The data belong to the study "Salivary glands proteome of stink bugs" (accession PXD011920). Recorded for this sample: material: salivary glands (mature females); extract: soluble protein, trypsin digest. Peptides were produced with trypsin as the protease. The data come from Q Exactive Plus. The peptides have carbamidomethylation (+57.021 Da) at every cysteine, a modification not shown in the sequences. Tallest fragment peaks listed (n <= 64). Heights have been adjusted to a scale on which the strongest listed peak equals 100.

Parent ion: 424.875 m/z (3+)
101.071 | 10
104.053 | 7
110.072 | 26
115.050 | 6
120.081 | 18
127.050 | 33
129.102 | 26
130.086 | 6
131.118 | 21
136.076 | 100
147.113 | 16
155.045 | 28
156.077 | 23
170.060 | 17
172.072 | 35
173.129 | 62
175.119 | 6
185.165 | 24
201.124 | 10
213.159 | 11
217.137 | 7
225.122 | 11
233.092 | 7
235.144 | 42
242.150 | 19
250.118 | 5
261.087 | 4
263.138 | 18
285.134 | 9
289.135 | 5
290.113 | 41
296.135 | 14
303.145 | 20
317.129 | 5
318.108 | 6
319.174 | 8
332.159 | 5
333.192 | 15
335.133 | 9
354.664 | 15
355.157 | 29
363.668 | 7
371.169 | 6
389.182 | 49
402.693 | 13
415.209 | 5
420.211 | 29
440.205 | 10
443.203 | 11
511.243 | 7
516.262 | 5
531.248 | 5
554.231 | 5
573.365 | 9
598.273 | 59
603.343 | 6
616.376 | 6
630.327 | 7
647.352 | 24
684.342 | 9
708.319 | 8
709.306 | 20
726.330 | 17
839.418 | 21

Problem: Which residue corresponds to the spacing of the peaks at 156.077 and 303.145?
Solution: They sit 147.068 apart, and that matches phenylalanine (F) (residue mass 147.068).

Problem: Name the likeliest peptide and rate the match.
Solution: {"GNYVLQSAHFH": "secure, 99%"}

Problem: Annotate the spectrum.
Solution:
101.071	Imm-Q
110.072	Imm-H
120.081	Imm-F
136.076	Imm-Y
155.045	b2-17
156.077	y1
172.072	b2
185.165	internal VL-28
213.159	internal VL
235.144	internal YV-28
242.150	internal LQ
263.138	internal YV
285.134	y2-18
296.135	internal SAH
303.145	y2
317.129	b3-18
318.108	b3-17
335.133	b3
354.664	y6-18^2
355.157	y6-17^2
363.668	y6^2
420.211	y7^2
440.205	y3
443.203	internal SAHF
511.243	y4
598.273	y5
708.319	y6-18
709.306	y6-17
726.330	y6
839.418	y7

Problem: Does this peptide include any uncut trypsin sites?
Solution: Zero missed sites.

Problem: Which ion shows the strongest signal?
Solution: The ion Imm-Y accounts for m/z 136.076: the immonium ion of tyrosine.